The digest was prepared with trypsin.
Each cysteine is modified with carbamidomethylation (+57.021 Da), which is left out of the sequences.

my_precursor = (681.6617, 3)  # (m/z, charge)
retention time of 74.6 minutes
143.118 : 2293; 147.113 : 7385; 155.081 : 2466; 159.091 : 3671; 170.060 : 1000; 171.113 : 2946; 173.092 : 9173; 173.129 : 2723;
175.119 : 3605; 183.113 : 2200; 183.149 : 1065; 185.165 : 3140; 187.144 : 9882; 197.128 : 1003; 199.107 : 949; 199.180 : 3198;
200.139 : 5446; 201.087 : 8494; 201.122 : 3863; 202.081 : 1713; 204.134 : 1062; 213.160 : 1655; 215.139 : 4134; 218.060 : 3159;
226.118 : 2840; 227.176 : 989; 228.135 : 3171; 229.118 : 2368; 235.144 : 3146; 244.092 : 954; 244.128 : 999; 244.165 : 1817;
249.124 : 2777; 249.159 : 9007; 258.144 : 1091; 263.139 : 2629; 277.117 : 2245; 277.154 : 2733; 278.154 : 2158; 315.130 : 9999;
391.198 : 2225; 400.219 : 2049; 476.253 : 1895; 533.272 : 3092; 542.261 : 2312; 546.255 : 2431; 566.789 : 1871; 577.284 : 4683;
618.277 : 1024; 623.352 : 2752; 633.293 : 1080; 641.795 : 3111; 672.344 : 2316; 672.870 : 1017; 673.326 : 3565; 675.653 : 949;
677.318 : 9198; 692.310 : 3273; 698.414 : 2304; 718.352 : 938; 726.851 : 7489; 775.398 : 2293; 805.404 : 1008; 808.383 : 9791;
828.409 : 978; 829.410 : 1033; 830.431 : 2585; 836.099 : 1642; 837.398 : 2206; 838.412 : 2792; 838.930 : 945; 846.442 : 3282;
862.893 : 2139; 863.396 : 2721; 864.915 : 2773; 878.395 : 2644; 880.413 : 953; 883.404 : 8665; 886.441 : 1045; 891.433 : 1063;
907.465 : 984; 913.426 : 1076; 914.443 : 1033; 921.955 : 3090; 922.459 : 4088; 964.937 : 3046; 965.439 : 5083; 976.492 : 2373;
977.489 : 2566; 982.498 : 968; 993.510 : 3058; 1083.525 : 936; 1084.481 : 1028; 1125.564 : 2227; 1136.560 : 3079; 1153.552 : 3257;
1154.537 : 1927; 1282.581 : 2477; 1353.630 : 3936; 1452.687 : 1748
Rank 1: AENLYVAECFANKGPTMK, probability 99%
Molecular formula: C89H139N23O28S2
Precursor error: +1.5 ppm
Matched intensity: 58%
Measured neutral mass: 2041.963 Da
Residues whose order the peaks leave open: A1-E2, N12-K13, P15-T16
Peak identities:
int. VA-28 143.118
y1 147.113
int. GP 155.081
int. VA 171.113
a2 173.092
int. PT 199.107
int. NL-28 200.139
b2 201.087
int. NL 228.135
int. YV-28 235.144
int. EN 244.092
int. LY-28 249.159
int. YV 263.139
int. LY 277.154
y2 278.154
b3 315.130
int. NLY 391.198
y4 476.253
y5 533.272
y10^2 577.284
y11-17^2 633.293
y11^2 641.795
b6-18 672.344
b6-17 673.326
prec-18^3 675.653
y12^2 677.318
y13-17^2 718.352
y13^2 726.851
y7 775.398
y14^2 808.383
y8-17 829.410
y8 846.442
y15^2 864.915
b16^2 883.404
y16-17^2 913.426
y16^2 921.955
y16^2+i 922.459
y9-17 976.492
y9-17+i 977.489
y9 993.510
y10 1153.552
y11 1282.581
y12 1353.630
y13 1452.687